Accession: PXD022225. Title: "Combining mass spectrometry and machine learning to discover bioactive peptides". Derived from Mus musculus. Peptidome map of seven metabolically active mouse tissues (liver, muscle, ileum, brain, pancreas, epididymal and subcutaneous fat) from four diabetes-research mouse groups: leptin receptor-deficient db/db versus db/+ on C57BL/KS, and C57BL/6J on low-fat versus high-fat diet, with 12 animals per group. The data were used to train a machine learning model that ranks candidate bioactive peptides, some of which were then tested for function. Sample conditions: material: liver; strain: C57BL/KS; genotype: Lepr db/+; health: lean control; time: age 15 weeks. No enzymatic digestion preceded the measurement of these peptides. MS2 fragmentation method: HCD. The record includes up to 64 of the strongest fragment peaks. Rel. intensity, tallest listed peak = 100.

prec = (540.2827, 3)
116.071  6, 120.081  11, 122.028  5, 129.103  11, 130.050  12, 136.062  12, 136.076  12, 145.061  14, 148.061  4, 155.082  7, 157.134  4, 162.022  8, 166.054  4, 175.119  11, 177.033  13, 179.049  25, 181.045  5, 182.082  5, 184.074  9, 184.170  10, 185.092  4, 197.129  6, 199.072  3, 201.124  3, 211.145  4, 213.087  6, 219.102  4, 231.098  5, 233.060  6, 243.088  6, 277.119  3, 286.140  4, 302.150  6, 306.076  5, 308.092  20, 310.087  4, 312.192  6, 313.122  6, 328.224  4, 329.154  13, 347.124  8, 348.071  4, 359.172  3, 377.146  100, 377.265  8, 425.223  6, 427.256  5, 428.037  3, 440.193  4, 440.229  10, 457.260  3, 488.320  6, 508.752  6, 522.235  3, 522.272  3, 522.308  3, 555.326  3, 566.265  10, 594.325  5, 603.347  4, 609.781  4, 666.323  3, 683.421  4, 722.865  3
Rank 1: AIRRMGESDDSILR
Assignment confidence: 90%
Chemical formula: C65H115N23O23S; Calculated monoisotopic mass: 1617.8257 Da; Precursor error: +0.4 ppm; Matched intensity: 10%; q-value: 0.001; Order taken from the database: A1-D9
Peak annotations:
116.071  6 (?), 120.081  11 (?), 122.028  5 (?), 129.103  11 (?), 130.050  12 (?), 136.062  12 (?), 136.076  12 (?), 145.061  14 (?), 148.061  4 (?), 155.082  7 (?), 157.134  4 (a2), 162.022  8 (?), 166.054  4 (?), 175.119  11 (y1), 177.033  13 (?), 179.049  25 (?), 181.045  5 (?), 182.082  5 (?), 184.074  9 (?), 184.170  10 (?), 185.092  4 (?), 197.129  6 (?), 199.072  3 (?), 201.124  3 (?), 211.145  4 (?), 213.087  6 (?), 219.102  4 (?), 231.098  5 (?), 233.060  6 (?), 243.088  6 (?), 277.119  3 (?), 286.140  4 (?), 302.150  6 (?), 306.076  5 (?), 308.092  20 (?), 310.087  4 (?), 312.192  6 (?), 313.122  6 (?), 328.224  4 (?), 329.154  13 (?), 347.124  8 (?), 348.071  4 (?), 359.172  3 (?), 377.146  100 (?), 377.265  8 (?), 425.223  6 (?), 427.256  5 (?), 428.037  3 (?), 440.193  4 (?), 440.229  10 (?), 457.260  3 (?), 488.320  6 (y4), 508.752  6 (b9²⁺), 522.235  3 (?), 522.272  3 (?), 522.308  3 (?), 555.326  3 (?), 566.265  10 (b10²⁺), 594.325  5 (?), 603.347  4 (y5), 609.781  4 (b11²⁺), 666.323  3 (b12²⁺), 683.421  4 (?), 722.865  3 (b13²⁺)